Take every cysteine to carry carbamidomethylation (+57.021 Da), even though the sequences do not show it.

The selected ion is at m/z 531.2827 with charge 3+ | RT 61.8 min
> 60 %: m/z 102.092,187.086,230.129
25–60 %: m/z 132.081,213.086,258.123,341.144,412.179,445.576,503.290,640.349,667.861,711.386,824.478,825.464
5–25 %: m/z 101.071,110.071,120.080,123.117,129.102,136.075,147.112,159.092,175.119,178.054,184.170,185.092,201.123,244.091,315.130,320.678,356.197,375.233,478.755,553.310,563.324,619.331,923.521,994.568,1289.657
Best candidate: AWPDQAVLAHQISR
Confidence: secure
Molecular formula: C71H110N22O20; Cleavages seen: 9 of 13; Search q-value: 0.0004; Measured neutral mass: 1590.826 Da
Identified fragments: 175.119 y1; 375.233 y3; 503.290 y4; 640.349 y5; 320.678 y5^2; 711.386 y6; 356.197 y6^2; 824.478 y7; 994.568 y9; 619.331 y11^2; 667.861 y12^2; 445.576 y12^3; 258.123 b2; 553.310 y10-NH3^2; 230.129 a2; 185.092 int. PD-CO; 201.123 int. IS; 213.086 int. PD; 244.091 int. DQ; 315.130 int. DQA; 341.144 int. PDQ; 412.179 int. PDQA; 101.071 Q immonium; 110.071 H immonium; 159.092 W immonium

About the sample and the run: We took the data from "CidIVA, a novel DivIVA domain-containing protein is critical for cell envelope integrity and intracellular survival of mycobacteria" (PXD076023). Sample conditions: organism: Mycobacterium smegmatis; material: cell lysate immunoprecipitate; treatment: anti-FLAG pull-down; time: 12 h growth. The enzyme used for digestion was trypsin. MS instrument: orbitrap | fragmentation: HCD.